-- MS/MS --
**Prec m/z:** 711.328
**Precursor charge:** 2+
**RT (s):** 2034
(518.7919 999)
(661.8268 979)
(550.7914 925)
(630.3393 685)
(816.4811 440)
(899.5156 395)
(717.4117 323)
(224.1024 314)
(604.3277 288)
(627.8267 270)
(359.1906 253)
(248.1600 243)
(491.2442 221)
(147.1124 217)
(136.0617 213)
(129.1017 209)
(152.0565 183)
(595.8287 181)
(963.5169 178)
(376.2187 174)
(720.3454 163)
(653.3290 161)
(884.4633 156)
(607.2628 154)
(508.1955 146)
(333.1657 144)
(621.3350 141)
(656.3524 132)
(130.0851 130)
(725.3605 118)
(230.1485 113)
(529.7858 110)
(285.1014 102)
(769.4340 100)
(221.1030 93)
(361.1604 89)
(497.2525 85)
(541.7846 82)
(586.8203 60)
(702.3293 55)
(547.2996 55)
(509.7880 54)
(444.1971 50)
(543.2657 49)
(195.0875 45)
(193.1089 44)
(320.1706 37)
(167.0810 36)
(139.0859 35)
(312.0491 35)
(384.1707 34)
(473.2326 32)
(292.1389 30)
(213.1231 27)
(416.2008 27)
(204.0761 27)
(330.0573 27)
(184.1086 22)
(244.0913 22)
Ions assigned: 129.1017 = y(1)-H2O; 130.0851 = y(1)-NH3; 147.1124 = y(1); 167.0810 = b(2)-H3PO4; 195.0875 = int GH; 224.1024 = b(3)-H3PO4; 230.1485 = y(2)-H2O; 244.0913 = int DQ; 248.1600 = y(2); 285.1014 = int HM[Oxidation]; 292.1389 = int PGH; 359.1906 = y(3)-NH3; 361.1604 = b(4)-H3PO4; 376.2187 = y(3); 384.1707 = int HM[Oxidation]V; 473.2326 = y(4)-H2O; 491.2442 = y(4); 497.2525 = int HM[Oxidation]VI; 508.1955 = b(5)-H3PO4; 518.7919 = y(9)-CH4SO++; 541.7846 = y(9)-H2O++; 550.7914 = y(9)++; 595.8287 = y(11)-CH4SO++; 604.3277 = y(5); 607.2628 = b(6)-H3PO4; 627.8267 = y(11)++; 717.4117 = y(6); 720.3454 = b(7)-H3PO4; 816.4811 = y(7); 899.5156 = y(8)-CH4SO; 963.5169 = y(8)
Putative peptide: S[Phospho]PGHM[Oxidation]VILDQTK
Estimated confidence: near certain, 99%
Mods: phosphorylation on S1 and oxidation on M5 | Source protein: SAFB-like transcription modulator (SLTM, Q9NWH9) | Location: 553-564 | Measured neutral mass: 1420.641 Da | Order not shown by the fragments: P2-G3

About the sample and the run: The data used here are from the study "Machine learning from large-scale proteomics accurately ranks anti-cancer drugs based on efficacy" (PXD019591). Organism of origin: Homo sapiens. Sample conditions: material: cancer cell line. Proteins were proteolysed with trypsin. Instrument | Q Exactive Plus.